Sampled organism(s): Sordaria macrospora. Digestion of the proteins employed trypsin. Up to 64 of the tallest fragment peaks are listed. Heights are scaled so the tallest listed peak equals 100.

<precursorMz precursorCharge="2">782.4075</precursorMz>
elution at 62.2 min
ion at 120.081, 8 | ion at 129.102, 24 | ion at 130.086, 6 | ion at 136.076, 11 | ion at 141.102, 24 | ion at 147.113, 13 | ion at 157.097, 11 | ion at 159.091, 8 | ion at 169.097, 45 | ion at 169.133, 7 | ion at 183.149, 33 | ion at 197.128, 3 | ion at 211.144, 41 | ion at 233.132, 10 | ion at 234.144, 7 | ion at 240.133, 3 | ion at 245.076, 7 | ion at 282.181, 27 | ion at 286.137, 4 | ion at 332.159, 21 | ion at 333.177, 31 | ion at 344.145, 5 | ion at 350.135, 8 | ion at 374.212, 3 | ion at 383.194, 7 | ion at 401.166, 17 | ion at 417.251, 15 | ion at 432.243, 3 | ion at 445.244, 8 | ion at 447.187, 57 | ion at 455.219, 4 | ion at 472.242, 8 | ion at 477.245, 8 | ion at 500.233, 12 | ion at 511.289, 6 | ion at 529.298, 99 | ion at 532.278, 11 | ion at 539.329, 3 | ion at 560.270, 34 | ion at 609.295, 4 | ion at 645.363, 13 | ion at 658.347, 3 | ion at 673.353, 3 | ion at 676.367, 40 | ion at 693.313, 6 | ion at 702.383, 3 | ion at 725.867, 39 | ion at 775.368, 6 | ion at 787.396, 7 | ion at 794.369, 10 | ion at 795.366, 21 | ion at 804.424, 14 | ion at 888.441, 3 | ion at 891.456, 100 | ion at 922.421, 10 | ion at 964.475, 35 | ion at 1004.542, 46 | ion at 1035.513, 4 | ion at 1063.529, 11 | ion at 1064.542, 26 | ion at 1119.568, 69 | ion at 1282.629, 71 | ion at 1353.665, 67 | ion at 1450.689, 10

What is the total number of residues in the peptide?
14 residues.

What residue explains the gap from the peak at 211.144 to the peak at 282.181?
Delta = 71.037; match: alanine (A) (residue mass 71.037).

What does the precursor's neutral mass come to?
Neutral mass = 2 × (m/z − 1.00728) = 1562.800 Da.

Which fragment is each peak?
147.113 (y1 +K), 333.177 (y3 +GE), 432.243 (y4 +V), 529.298 (y5 +P), 676.367 (y6 +F), 804.424 (y7 +Q), 891.456 (y8 +S), 1004.542 (y9 +I), 1119.568 (y10 +D), 1282.629 (y11 +Y), 1353.665 (y12 +A), 725.867 (y13 2+ +P), 211.144 (b2 +LP), 282.181 (b3 +A), 445.244 (b4 +Y), 560.270 (b5 +D), 673.353 (b6 +I), 888.441 (b8 +SQ), 1035.513 (b9 +F), 129.102 (y1-H2O), 130.086 (y1-NH3), 511.289 (y5-H2O), 787.396 (y7-NH3), 183.149 (a2), 417.251 (a4), 532.278 (a5), 645.363 (a6), 141.102 (internal PA-CO), 169.097 (internal PA), 169.133 (internal PV-CO), 197.128 (internal PV), 332.159 (internal PAY), 350.135 (internal AYD), 383.194 (internal PVGE), 447.187 (internal PAYD), 120.081 (immonium F), 136.076 (immonium Y)

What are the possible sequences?
LPAYDISQFPVGEK
Match confidence: 99%
Probably co-isolated: GVEDVVGLTSEGWSK (2+, m/z 781.89): 157.097 (b2), 234.144 (y2), 286.137 (b3), 401.166 (b4), 477.245 (y4), 500.233 (b5), 794.369 (y7), 964.475 (y9)